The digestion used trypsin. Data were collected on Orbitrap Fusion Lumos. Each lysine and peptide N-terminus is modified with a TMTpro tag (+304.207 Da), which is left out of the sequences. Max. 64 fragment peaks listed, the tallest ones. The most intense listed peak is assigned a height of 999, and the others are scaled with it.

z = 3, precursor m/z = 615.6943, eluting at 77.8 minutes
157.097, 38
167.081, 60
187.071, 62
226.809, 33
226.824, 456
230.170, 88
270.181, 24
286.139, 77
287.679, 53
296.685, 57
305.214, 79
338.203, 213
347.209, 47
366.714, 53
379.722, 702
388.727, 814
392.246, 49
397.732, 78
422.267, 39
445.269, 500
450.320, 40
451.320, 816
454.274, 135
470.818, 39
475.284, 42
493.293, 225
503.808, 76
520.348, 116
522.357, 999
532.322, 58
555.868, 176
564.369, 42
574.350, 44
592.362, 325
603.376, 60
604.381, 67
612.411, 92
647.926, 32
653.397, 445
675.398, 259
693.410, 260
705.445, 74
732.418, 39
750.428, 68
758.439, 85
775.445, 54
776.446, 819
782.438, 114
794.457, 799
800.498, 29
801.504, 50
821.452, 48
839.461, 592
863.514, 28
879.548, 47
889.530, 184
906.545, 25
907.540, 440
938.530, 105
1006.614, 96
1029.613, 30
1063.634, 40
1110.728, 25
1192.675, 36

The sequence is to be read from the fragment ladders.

The 3+ precursor ion, m/z 615.6943, has neutral mass 1844.061 Da.

In the y series, reading runs from the C-terminus and begins at water plus a proton (19.018):
y1 451.320: +432.302 = K(+304.21)
y2 522.357: +71.037 = A
y3 653.397: +131.040 = M
y4 782.438: +129.041 = E
y5 839.461: +57.023 = G
y6 938.530: +99.069 = V
From the final y ion to the whole peptide (MH+): 906.54 = a gap, left open

b ions read from the N-terminal end; the starting point is a proton (1.007):
b1 392.246: +391.239 = S with the terminal +304.21
b2 493.293: +101.047 = T
b3 592.362: +99.069 = V
b4 693.410: +101.048 = T
b5 794.457: +101.047 = T
b6 907.540: +113.083 = L/I
b7 1006.614: +99.074 = V
b8 1063.634: +57.020 = G
b9 1192.675: +129.041 = E
From: last b ion; to: whole peptide (MH+ - H2O); difference: 634.38 = a gap, left open

The spectrum matches STVTTLVGEMAK, whose calculated mass is 1844.057 Da. The ladders do not distinguish L from I.

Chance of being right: 99%
Interpreted peaks:
int. VG	157.097
int. GE	187.071
int. LVG	270.181
int. VGE	286.139
tag ion	305.214
b1	392.246
y1	451.320
b2-H2O	475.284
b2	493.293
y2	522.357
a3	564.369
b3-H2O	574.350
b3	592.362
y3	653.397
b4-H2O	675.398
b4	693.410
b5-H2O	776.446
y4	782.438
b5	794.457
y5-H2O	821.452
y5	839.461
a6	879.548
b6-H2O	889.530
b6	907.540
y6	938.530
b7	1006.614
b8	1063.634
b9	1192.675